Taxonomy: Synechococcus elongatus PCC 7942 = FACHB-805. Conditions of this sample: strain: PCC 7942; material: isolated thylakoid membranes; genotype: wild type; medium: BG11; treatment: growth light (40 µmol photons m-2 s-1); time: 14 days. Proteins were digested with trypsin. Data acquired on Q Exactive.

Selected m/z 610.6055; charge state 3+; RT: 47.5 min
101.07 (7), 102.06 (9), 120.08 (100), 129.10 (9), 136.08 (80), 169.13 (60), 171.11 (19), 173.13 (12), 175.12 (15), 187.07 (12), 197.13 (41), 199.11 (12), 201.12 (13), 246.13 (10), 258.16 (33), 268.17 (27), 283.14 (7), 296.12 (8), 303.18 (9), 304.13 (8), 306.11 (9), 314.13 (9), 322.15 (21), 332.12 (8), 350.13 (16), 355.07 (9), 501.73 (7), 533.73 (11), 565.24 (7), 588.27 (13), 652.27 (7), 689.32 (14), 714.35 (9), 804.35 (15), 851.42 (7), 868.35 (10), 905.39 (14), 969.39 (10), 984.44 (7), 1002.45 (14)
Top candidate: EGYFPVAPTDTSQDM[Oxidation]R
Posterior probability: 99%
Modifications: oxidation on M15
Formula: C78H116N20O29S
Calculated monoisotopic mass: 1828.7938 Da
Share of listed intensity explained: 85%
Bonds covered: 9 of 15
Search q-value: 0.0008
Precursor neutral mass: 1828.795 Da
Residues whose order the peaks leave open: E1-G2, F4-A7, D10-T11, Q13-D14
Fragment annotation: 120.08 = F immonium, 136.08 = Y immonium, 169.13 = PV-CO internal, 197.13 = PV internal, 258.16 = y2-CH4SO, 268.17 = PVA internal, 322.15 = y2, 171.11 = VA internal, 350.13 = b3, 175.12 = y1, 804.35 = y7-CH4SO, 905.39 = y8-CH4SO, 689.32 = y6-CH4SO, 1002.45 = y9-CH4SO, 588.27 = y5-CH4SO, 187.07 = b2, 199.11 = PT internal, 533.73 = y9++, 868.35 = y7, 969.39 = y8, 314.13 = PTD internal, 102.06 = a1, 332.12 = b3-H2O, 296.12 = PTD-H2O internal, 565.24 = y4, 501.73 = y9-CH4SO++, 652.27 = y5, 101.07 = Q immonium